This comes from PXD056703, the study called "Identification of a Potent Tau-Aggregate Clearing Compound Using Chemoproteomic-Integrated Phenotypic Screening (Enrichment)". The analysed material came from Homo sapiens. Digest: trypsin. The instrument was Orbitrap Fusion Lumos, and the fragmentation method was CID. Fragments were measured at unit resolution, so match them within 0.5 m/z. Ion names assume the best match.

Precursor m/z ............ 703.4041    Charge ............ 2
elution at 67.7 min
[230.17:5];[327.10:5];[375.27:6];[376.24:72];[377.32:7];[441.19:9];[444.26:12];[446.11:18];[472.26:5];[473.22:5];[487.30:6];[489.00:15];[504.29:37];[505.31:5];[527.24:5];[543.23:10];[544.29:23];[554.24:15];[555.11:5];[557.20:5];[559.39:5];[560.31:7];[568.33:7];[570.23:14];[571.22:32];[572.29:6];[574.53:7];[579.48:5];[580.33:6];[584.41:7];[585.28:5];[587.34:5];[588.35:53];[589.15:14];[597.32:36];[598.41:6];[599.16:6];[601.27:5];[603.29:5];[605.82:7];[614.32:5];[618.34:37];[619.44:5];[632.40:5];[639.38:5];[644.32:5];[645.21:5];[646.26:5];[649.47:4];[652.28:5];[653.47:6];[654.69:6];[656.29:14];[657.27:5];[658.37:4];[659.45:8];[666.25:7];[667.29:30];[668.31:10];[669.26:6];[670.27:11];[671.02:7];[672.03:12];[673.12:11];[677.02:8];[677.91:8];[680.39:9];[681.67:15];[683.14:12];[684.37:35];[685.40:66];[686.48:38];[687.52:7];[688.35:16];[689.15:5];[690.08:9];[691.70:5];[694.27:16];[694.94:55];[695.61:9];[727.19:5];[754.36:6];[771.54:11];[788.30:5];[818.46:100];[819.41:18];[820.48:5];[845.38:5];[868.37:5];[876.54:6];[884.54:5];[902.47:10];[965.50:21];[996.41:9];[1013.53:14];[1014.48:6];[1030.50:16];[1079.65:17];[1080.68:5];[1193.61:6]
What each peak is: 818.46 y(5) | 376.24 y(1) | 588.35 b(5) | 618.34 y(3) | 504.29 y(2) | 597.32 y(8) 2+ | 684.37 b(6)-NH3 | 571.22 b(5)-NH3 | 965.50 y(6) | 819.41 y(5) isotope | 1079.65 y(7) | 1030.50 b(9) | 694.27 p-H2O 2+ | 688.35 y(4)-NH3 | 1013.53 b(9)-NH3 | 570.23 b(5)-H2O | 589.15 b(5) isotope | 902.47 b(8) | 441.19 b(4) | 377.32 y(1) isotope | 560.31 a(5) | 1014.48 b(9)-NH3 isotope | 1193.61 y(8) | 572.29 b(5)-NH3 isotope | 487.30 y(2)-NH3 | 689.15 y(4)-NH3 isotope | 505.31 y(2) isotope | 601.27 y(3)-NH3 | 327.10 b(3) | 1080.68 y(7) isotope | 619.44 y(3) isotope | 788.30 b(7)
Proposed peptide: VLNNFISNQK(tmt)
Estimated confidence: 99%
Close rivals: none in contention
Formula: C60[13C]4H105N16[15N]O18
Theoretical neutral mass: 1404.7928 Da
Bonds covered: 7 of 9
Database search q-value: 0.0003
Protein match: Proliferation marker protein Ki-67 (MKI67, P46013)
Residues: 736-745
Organism: Homo sapiens
Measured neutral mass: 1404.794 Da